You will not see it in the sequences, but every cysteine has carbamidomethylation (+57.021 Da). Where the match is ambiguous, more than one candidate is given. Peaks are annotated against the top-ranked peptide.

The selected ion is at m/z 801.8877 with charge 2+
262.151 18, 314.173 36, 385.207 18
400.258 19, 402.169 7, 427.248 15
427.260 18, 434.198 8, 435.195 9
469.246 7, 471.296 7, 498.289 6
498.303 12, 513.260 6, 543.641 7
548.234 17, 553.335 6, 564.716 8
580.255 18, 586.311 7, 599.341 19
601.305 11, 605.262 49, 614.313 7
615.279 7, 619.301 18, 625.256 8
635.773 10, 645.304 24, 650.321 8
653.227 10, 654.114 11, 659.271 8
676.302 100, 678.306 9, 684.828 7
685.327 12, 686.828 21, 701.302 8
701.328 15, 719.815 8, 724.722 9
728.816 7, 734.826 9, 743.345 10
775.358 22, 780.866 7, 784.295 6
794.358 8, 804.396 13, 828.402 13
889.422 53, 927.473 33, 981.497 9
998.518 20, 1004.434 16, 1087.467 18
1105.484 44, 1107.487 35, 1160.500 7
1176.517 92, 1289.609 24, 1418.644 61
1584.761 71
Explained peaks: [(262.151, "y(2)"), (434.198, "y(4)"), (548.234, "y(5)"), (605.262, "y(6)"), (676.302, "y(7)"), (775.358, "y(8)"), (889.422, "y(9)"), (1004.434, "y(10)"), (1105.484, "y(11)"), (1176.517, "y(12)"), (1289.609, "y(13)"), (645.304, "y(13)²⁺"), (1418.644, "y(14)"), (314.173, "b(3)"), (427.260, "b(4)"), (498.289, "b(5)"), (599.341, "b(6)"), (828.402, "b(8)"), (927.473, "b(9)"), (998.518, "b(10)"), (659.271, "y(7)-NH3"), (1087.467, "y(11)-H2O"), (580.255, "y(12)-NH3²⁺"), (701.328, "y(14)-NH3²⁺"), (981.497, "b(10)-NH3")]
Putative IDs: {"AIEIATDNVAGNGDSR": "99%"}
Backbone bonds with an ion: 12 of 15; Protein match: TonB-dependent receptor (CCNA_02895, A0A0H3CBQ7); Protein positions: 325-340; Stretches of unproven order: A1-I2, G13-D14, S15-R16

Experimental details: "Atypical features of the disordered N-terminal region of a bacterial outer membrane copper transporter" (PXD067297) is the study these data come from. The biological source of the sample is Caulobacter vibrioides NA1000. Recorded for this sample: strain: NA1000; medium: PYE. Cleavage enzyme: trypsin. Source instrument: timsTOF Pro.